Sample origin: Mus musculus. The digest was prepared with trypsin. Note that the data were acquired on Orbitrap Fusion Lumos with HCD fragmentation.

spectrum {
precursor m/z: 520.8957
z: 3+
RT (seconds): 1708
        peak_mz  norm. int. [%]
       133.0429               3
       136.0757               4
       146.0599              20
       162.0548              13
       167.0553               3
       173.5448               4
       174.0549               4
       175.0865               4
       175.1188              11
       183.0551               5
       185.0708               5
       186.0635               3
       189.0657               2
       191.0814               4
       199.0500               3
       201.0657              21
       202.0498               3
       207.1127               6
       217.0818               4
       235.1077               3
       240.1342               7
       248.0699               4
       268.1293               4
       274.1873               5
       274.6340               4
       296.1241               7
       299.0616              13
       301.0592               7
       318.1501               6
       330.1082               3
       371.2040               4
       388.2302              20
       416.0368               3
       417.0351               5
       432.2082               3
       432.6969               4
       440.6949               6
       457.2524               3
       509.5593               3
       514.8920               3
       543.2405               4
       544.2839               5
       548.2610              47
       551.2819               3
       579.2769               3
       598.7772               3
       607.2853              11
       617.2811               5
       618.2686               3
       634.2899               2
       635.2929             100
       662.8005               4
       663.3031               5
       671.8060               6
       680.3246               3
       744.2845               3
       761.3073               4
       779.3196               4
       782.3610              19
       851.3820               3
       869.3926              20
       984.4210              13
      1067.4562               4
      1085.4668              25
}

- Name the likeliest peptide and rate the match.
  W(+31.99)EKTDSFSC(+57.02)NVR (prob. 0.90)

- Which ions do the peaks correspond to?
  - 175.1188: y1
- 274.1873: y2
- 388.2302: y3
- 548.2610: y4
- 274.6340: y4(2+)
- 635.2929: y5
- 318.1501: y5(2+)
- 782.3610: y6
- 869.3926: y7
- 984.4210: y8
- 1085.4668: y9
- 543.2405: y9(2+)
- 607.2853: y10(2+)
- 671.8060: y11(2+)
- 779.3196: b6
- 371.2040: y3-NH3
- 617.2811: y5-H2O
- 618.2686: y5-NH3
- 851.3820: y7-H2O
- 1067.4562: y9-H2O
- 598.7772: y10-NH3(2+)
- 662.8005: y11-H2O(2+)
- 330.1082: b2-H2O
- 761.3073: b6-H2O
- 191.0814: a1
- 514.8920: precursor-H2O(3+)
- 207.1127: internal SF-CO
- 217.0818: internal TD
- 235.1077: internal SF
- 248.0699: internal SC(+57.02)
- 432.2082: internal KTDS
- 133.0429: imm C(cam)
- 663.3031: y11-H2O(2+) iso1

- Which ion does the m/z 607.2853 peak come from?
  What appears at m/z 607.2853 is y10(2+), namely the last 10 residues (KTDSFSCNVR), charge 2+.